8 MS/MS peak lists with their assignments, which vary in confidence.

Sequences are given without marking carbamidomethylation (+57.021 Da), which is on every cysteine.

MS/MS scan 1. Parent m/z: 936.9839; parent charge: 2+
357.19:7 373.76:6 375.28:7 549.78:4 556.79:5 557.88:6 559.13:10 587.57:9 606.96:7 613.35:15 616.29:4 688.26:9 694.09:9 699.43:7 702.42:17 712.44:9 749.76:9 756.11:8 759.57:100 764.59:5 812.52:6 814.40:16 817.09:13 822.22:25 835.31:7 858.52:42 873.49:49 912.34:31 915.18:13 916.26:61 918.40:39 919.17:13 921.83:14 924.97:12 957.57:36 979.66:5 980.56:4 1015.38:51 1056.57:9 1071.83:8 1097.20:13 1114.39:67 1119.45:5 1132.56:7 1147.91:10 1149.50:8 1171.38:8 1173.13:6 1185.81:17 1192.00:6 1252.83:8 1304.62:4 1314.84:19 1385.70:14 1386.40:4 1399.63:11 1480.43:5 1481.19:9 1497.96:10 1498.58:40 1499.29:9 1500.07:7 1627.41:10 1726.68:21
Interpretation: [Delta:H(2)C(2)]-M[Oxidation]SINAEEVVVGDLVEVK, strong
Mods: an acetaldehyde adduct on the N-terminus and oxidation on M1
Precursor mass error: -1.0 ppm
Order taken from the database: M1-N4, E15-V16
Fragment assignments: 375.28 y3+, 587.57 y5+, 702.42 y6+, 759.57 y7+, 858.52 y8+, 957.57 y9+, 1056.57 y10+, 1185.81 y11+, 1314.84 y12+, 1385.70 y13+, 559.13 b5+, 688.26 b6+, 817.09 b7+, 916.26 b8+, 1015.38 b9+, 1114.39 b10+, 1171.38 b11+, 1399.63 b13+, 1498.58 b14+, 1726.68 b16+

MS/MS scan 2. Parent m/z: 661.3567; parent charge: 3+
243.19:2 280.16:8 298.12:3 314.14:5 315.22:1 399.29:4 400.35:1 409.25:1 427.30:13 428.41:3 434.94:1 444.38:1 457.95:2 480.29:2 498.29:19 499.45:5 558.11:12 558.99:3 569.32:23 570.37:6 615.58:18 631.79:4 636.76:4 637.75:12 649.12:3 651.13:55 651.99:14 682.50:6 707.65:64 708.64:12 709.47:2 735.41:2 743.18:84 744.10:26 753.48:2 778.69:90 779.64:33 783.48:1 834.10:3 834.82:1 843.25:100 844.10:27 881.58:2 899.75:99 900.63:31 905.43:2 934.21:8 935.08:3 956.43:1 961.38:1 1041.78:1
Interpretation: [Delta:H(2)C(2)]-ASLEAAIADAEQRGELAIK, strong
Mods: an acetaldehyde adduct on the N-terminus
Precursor mass error: +0.1 ppm
Order taken from the database: A1-S2, A10-E11, Q12-K19
Fragment assignments: 457.95 y8++, 558.11 y10++, 615.58 y11++, 651.13 y12++, 707.65 y13++, 743.18 y14++, 778.69 y15++, 843.25 y16++, 899.75 y17++, 298.12 b3+, 427.30 b4+, 498.29 b5+, 569.32 b6+, 682.50 b7+, 834.10 y16-H2O++, 934.21 y18-H2O++, 280.16 b3-H2O+, 480.29 b5-H2O+, 735.41 b8-H2O+, 399.29 a4+, 428.41 b4+ isotope, 499.45 b5+ isotope, 570.37 b6+ isotope

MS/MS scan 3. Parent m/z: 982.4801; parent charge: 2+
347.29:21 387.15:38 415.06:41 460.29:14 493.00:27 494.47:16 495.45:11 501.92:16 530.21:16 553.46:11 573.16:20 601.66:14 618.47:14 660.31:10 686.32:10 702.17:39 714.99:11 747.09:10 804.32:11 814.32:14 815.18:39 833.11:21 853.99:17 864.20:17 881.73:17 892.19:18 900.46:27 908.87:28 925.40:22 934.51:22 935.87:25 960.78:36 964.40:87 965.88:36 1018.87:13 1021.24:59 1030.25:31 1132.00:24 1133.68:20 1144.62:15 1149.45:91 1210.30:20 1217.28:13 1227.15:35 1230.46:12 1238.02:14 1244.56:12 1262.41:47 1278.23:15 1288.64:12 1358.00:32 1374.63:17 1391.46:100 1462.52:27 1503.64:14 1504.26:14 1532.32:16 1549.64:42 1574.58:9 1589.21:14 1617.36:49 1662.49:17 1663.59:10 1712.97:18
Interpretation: [Acetyl]-MQLSAELQSDTEEILSK, strong
Mods: acetylation on the N-terminus
Precursor mass error: +0.0 ppm
Order taken from the database: M1-Q2, D10-E13, L15-K17
Fragment assignments: 460.29 y4+, 934.51 y8+, 1021.24 y9+, 1149.45 y10+, 1262.41 y11+, 1391.46 y12+, 1462.52 y13+, 1549.64 y14+, 1662.49 y15+, 415.06 b3+, 501.92 b4+, 573.16 b5+, 702.17 b6+, 815.18 b7+, 1030.25 b9+, 1504.26 b13+, 1617.36 b14+, 925.40 b8-H2O+, 387.15 a3+, 1663.59 y15+ isotope

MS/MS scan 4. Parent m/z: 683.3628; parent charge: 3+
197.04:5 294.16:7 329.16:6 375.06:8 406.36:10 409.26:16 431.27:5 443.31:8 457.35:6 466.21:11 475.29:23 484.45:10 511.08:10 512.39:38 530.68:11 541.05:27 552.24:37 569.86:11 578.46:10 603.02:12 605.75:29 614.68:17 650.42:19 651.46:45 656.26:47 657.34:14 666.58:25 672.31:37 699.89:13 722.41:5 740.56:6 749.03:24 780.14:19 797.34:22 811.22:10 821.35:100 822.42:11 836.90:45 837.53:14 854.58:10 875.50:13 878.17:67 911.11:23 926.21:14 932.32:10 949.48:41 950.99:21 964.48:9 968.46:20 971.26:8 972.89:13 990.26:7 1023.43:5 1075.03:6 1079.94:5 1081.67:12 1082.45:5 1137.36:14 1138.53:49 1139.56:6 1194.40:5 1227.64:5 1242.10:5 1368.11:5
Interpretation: LKLEAELGNMQGLVE[Methyl]DFK, strong
Mods: methylation on E15
Precursor mass error: +0.3 ppm
Order taken from the database: L1-L7, G12-L13, F17-K18
Fragment assignments: 294.16 y2+, 409.26 y3+, 552.24 y4+, 651.46 y5+, 821.35 y7+, 949.48 y8+, 475.29 y8++, 541.05 y9++, 1194.40 y10+, 797.34 b7+, 854.58 b8+, 968.46 b9+, 1227.64 b11+, 614.68 b11++, 749.03 b14++, 878.17 b16++, 466.21 b4-H2O+, 837.53 b8-NH3+, 484.45 b4+ or b9++, 605.75 b11-NH3++ or b11-H2O++, 822.42 y7+ isotope

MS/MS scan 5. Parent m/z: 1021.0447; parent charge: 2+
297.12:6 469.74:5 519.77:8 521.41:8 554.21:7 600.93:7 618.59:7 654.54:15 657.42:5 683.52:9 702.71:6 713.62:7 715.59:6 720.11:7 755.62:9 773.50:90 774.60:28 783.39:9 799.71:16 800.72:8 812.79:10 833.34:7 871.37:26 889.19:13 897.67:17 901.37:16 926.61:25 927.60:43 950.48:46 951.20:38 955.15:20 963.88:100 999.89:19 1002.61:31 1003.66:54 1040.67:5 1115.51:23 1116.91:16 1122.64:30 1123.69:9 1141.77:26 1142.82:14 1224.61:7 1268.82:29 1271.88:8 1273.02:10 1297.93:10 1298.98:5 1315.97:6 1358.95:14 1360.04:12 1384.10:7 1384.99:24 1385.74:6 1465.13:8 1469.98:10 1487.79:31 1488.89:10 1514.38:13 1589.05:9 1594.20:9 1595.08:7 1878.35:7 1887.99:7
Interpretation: [Delta:H(2)C(2)]-DGQKVESGVLTKPVEAETK, weak
Fragment assignments: 773.50 y7+, 901.37 y8+, 1002.61 y9+, 1115.51 y10+, 1271.88 y12+, 1358.95 y13+, 1487.79 y14+, 950.48 y18++, 554.21 b5+, 683.52 b6+, 926.61 b9+, 1268.82 b12+, 897.67 b17++, 1469.98 y14-H2O+, 1122.64 b11-H2O+, 774.60 y7+ isotope, 1360.04 y13+ isotope, 1488.89 y14+ isotope

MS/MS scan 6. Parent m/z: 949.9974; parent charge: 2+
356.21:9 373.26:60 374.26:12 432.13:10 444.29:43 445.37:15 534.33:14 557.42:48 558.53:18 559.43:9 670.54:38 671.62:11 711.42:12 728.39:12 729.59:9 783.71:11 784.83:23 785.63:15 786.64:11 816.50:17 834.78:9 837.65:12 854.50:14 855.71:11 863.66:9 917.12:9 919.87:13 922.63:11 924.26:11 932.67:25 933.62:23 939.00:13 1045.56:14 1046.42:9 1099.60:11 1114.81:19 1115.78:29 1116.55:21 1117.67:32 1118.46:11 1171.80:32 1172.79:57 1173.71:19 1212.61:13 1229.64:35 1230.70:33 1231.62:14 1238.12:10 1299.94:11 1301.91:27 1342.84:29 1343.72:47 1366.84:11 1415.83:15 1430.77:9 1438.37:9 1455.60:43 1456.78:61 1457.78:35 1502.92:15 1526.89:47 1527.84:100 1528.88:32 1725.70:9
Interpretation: [Delta:H(2)C(2)]-IEESDQGPYAIILAPTR, moderate
Fragment assignments: 373.26 y3+, 444.29 y4+, 557.42 y5+, 670.54 y6+, 783.71 y7+, 1114.81 y10+, 1171.80 y11+, 1299.94 y12+, 728.39 b6+, 1045.56 b9+, 1229.64 b11+, 1342.84 b12+, 1526.89 b14+, 711.42 b6-NH3+, 1099.60 b10-NH3+, 1212.61 b11-NH3+, 854.50 y8+ or a8+, 374.26 y3+ isotope, 445.37 y4+ isotope, 558.53 y5+ isotope, 671.62 y6+ isotope, 1046.42 b9+ isotope, 1230.70 b11+ isotope

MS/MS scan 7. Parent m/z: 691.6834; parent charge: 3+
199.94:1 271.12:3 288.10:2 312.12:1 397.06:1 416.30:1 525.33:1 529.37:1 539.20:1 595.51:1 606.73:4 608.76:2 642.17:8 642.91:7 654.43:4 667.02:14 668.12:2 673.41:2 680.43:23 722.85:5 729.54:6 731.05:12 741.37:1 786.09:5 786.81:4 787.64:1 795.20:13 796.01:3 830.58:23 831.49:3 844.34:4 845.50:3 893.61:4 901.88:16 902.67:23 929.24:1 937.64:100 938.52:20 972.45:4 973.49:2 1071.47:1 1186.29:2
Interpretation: AQAE[Methyl]AQQPTFDALRDELR, weak
Fragment assignments: 288.10 y2+, 667.02 y11++, 731.05 y12++, 795.20 y13++, 830.58 y14++, 901.88 y15++, 937.64 y16++, 271.12 b3+, 786.09 y13-H2O++

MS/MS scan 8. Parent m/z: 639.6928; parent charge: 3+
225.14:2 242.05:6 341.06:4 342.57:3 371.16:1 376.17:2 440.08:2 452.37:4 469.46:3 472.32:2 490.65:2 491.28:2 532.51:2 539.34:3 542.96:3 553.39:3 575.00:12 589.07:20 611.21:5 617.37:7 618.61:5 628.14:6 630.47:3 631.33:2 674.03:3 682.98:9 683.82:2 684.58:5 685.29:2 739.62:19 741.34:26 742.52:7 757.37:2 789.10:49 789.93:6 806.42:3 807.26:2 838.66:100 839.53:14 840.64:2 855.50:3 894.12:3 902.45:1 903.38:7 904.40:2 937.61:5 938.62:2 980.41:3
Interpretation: LQVVLE[Methyl]HM[Oxidation]PVGPDAILR, strong
Mods: methylation on E6 and oxidation on M8
Precursor mass error: +0.6 ppm
Order taken from the database: L1-Q2, P12-R17
Fragment assignments: 741.34 y7+, 937.61 y9+, 469.46 y9++, 542.96 y10++, 611.21 y11++, 682.98 y12++, 739.62 y13++, 789.10 y14++, 838.66 y15++, 242.05 b2+, 341.06 b3+, 553.39 b5+, 980.41 b8+, 490.65 b8++, 539.34 b9++, 589.07 b10++, 617.37 b11++, 742.52 y7+ isotope, 938.62 y9+ isotope

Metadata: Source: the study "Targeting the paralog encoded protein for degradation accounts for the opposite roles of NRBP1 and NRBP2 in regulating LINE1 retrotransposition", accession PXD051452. The biological source of the sample is Homo sapiens. The study asks how the paralogous pseudokinases NRBP1 and NRBP2 regulate LINE1 retrotransposition. Endogenous NRBP1/2 was immunoprecipitated from MCF-7 cells with an antibody recognising both proteins and compared with a normal rabbit IgG control, in three replicates, to define the interactome. The digesting enzyme was trypsin. Fragment tolerance: 0.5 m/z.